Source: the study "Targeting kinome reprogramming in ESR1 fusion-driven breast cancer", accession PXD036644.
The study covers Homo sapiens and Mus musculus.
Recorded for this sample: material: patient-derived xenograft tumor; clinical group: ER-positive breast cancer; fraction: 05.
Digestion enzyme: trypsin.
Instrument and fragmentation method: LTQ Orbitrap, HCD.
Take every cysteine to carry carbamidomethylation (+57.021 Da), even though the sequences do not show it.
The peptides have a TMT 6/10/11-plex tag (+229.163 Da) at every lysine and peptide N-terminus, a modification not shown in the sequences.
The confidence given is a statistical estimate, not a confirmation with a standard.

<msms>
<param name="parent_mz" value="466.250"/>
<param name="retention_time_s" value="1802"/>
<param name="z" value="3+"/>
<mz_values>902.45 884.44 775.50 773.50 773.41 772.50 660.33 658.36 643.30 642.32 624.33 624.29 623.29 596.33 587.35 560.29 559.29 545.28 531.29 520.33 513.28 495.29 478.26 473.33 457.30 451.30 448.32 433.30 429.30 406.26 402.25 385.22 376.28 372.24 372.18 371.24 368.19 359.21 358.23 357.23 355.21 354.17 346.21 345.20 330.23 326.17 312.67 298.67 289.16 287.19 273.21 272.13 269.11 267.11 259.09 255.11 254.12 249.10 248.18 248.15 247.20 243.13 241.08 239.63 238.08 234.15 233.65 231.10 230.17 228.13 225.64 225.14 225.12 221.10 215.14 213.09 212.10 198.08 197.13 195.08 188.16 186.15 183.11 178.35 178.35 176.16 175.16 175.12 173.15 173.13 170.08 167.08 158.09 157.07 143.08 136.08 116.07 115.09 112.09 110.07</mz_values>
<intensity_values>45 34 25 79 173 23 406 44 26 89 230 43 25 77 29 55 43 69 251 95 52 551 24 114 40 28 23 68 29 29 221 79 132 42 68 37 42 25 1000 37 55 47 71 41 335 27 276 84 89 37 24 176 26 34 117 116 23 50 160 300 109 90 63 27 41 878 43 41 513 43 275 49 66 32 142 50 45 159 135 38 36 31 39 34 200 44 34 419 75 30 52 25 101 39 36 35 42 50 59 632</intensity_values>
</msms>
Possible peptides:
- QHEIEELNR - near certain, 99%
Mods: only the fixed ones; Theoretical neutral mass: 1395.7309 Da; Explained intensity: 61%; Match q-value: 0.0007; Precursor neutral mass: 1395.728 Da; Residues the ladder does not order: none
Assignments:
175.12	y1
289.16	y2
402.25	y3
531.29	y4
660.33	y5
773.41	y6
902.45	y7
358.23	b1
495.29	b2
248.15	b2 2+
624.33	b3
312.67	b3 2+
158.09	y1-NH3
272.13	y2-NH3
385.22	y3-NH3
513.28	y4-H2O
642.32	y5-H2O
643.30	y5-NH3
884.44	y7-H2O
478.26	b2-NH3
239.63	b2-NH3 2+
330.23	a1
596.33	a3
215.14	internal-EI-CO
225.12	internal-EI-H2O
228.13	internal-LN
231.10	internal-EE-CO
241.08	internal-EE-H2O
243.13	internal-EI
249.10	internal-HE-H2O
259.09	internal-EE
267.11	internal-HE
354.17	internal-EIE-H2O
372.18	internal-EIE
110.07	imm(H)
112.09	imm(R-NH3)
230.17	whole tag